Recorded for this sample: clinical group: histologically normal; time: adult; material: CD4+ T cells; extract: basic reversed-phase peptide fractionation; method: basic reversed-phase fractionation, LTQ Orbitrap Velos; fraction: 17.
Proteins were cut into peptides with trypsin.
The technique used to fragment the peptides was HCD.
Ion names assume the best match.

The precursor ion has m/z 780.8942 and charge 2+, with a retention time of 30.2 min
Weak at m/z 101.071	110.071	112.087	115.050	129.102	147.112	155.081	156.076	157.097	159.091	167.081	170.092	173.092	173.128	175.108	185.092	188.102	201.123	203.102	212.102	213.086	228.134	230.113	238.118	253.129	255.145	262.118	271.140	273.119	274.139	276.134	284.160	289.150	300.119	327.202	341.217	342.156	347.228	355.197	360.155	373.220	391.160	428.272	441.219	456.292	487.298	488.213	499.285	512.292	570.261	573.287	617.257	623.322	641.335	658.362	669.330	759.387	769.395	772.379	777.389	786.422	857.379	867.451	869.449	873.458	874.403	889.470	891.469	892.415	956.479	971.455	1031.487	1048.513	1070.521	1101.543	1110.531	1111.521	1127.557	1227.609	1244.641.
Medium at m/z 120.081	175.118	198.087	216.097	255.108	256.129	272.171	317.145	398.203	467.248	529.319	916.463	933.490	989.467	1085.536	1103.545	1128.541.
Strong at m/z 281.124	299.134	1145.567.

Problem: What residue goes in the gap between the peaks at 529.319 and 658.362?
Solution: Observed 129.043, residue mass 129.043, matched to glutamate (E).

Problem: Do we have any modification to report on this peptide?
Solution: Yes. Present: carbamylation on the N-terminus.

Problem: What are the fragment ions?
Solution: 175.118: y1 +R, 272.171: y2 +P, 428.272: y3 +R, 529.319: y4 +T, 658.362: y5 +E, 786.422: y6 +Q, 933.490: y7 +F, 467.248: y7²⁺, 1048.513: y8 +D, 1145.567: y9 +P, 573.287: y9²⁺, 1244.641: y10 +V, 115.050: b1 +[+43.0058]-A, 216.097: b2 +T, 317.145: b3 +T, 255.145: y2-NH3, 512.292: y4-NH3, 641.335: y5-NH3, 769.395: y6-NH3, 916.463: y7-NH3, 1031.487: y8-NH3, 1127.557: y9-H2O, 1128.541: y9-NH3, 1227.609: y10-NH3, 198.087: b2-H2O, 299.134: b3-H2O, 398.203: b4-H2O, 188.102: a2, 289.150: a3, 772.379: precursor-NH3²⁺, 173.128: int TV-CO, 175.108: int TT-CO, 185.092: int PD-CO, 201.123: int TV, 203.102: int TT, 213.086: int PD, 276.134: int FQ, 360.155: int PDF, 391.160: int DFQ, 488.213: int PDFQ, 617.257: int PDFQE, 101.071: imm. Q, 112.087: imm. R-NH3, 120.081: imm. F

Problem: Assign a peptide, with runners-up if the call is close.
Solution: [+43.0058]-ATTVPDFQETRPR
How sure: near certain

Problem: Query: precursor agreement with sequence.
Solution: By calculation the m/z is 780.8919, which means an error of +3.0 ppm.